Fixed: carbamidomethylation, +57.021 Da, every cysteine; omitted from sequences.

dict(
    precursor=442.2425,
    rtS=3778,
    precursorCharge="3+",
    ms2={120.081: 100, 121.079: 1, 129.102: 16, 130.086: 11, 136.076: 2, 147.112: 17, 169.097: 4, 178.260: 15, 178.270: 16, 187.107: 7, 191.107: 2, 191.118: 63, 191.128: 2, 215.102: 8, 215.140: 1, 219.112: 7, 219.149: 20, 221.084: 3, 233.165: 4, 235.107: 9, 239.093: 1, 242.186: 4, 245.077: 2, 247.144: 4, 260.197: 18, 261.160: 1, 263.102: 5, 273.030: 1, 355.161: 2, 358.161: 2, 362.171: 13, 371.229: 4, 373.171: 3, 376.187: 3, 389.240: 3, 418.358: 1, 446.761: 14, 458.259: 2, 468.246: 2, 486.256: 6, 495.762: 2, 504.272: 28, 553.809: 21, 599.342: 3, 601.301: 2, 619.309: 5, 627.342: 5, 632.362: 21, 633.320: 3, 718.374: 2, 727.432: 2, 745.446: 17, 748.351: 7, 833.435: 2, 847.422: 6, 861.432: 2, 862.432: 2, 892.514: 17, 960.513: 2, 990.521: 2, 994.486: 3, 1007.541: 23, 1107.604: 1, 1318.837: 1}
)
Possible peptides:
1. AFVDFLKDEIK	0.99
Modified residues: none
Theoretical neutral mass: 1323.7075 Da
Precursor mass error: -1.3 ppm
Matched intensity: 79%
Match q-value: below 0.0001
Assignments: y1 147.112, y2 260.197, y3 389.240, y5 632.362, y6 745.446, y7 892.514, y7++ 446.761, y8 1007.541, y9++ 553.809, y10++ 627.342, b2 219.112, y1-H2O 129.102, y1-NH3 130.086, y2-H2O 242.186, y3-H2O 371.229, y4-H2O 486.256, y6-H2O 727.432, y8-NH3 990.521, y8-NH3++ 495.762, a2 191.118, VD-CO internal 187.107, VD internal 215.102, FV-CO internal 219.149, FL-CO internal 233.165, DF-CO internal 235.107, DE internal 245.077, FV internal 247.144, FL internal 261.160, DF internal 263.102, KDE-H2O internal 355.161, DEI internal 358.161, FVD internal 362.171, KDE internal 373.171, DFL internal 376.187, F immonium 120.081

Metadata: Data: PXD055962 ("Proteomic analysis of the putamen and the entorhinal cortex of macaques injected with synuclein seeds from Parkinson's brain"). Sample details: organism: Papio (baboon). Digestion of the proteins employed trypsin. MS/MS on Orbitrap Fusion Lumos, fragmentation by HCD.